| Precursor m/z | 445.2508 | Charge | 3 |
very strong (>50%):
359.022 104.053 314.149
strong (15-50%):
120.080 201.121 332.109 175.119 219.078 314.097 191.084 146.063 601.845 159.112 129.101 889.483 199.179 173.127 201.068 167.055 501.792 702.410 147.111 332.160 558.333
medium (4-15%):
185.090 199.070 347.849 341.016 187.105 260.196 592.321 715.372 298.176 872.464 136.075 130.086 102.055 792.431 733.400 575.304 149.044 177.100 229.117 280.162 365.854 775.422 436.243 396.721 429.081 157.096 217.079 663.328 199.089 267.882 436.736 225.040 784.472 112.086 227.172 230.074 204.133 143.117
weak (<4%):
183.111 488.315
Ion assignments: [(175.119, "y1 +R"), (592.321, "y5"), (792.431, "y7 +SI"), (396.721, "y7++"), (501.792, "y9++ +IP"), (558.333, "y10++ +L"), (601.845, "y11++ +S"), (219.078, "b2 +MS"), (332.160, "b3 +L"), (889.483, "b8"), (575.304, "y5-NH3"), (775.422, "y7-NH3"), (872.464, "y8-NH3"), (436.243, "y8-H2O++"), (436.736, "y8-NH3++"), (201.068, "b2-H2O"), (314.149, "b3-H2O"), (191.084, "a2"), (157.096, "internal PS-CO"), (173.127, "internal SL-CO"), (183.111, "internal SL-H2O"), (185.090, "internal PS"), (199.179, "internal LI-CO"), (201.121, "internal SL"), (227.172, "internal LI"), (280.162, "internal IPS-H2O"), (298.176, "internal IPS"), (104.053, "immonium M"), (112.086, "immonium R-NH3"), (120.080, "immonium F")]
Assignment: MSLIPSIFGGRR
Match confidence: 0.99
Lower-ranked matches: -
PTMs: none
Elemental formula: C59H100N18O15S
Calculated mass: 1332.7336 Da
Error: -2.3 ppm
Bond coverage: 7 of 11
Precursor neutral mass: 1332.731 Da
Residues the ladder does not order: I4-P5, S6-I7, G9-R11

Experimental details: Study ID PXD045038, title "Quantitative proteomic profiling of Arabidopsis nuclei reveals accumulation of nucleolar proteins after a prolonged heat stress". Species: Arabidopsis thaliana. Sample conditions: strain: Col-0; material: seedling nuclei; time: 15-day-old seedlings; medium: MS medium with 1% sucrose; extract: nuclear protein extract. Protein cleavage by trypsin. Source instrument: Q Exactive Plus.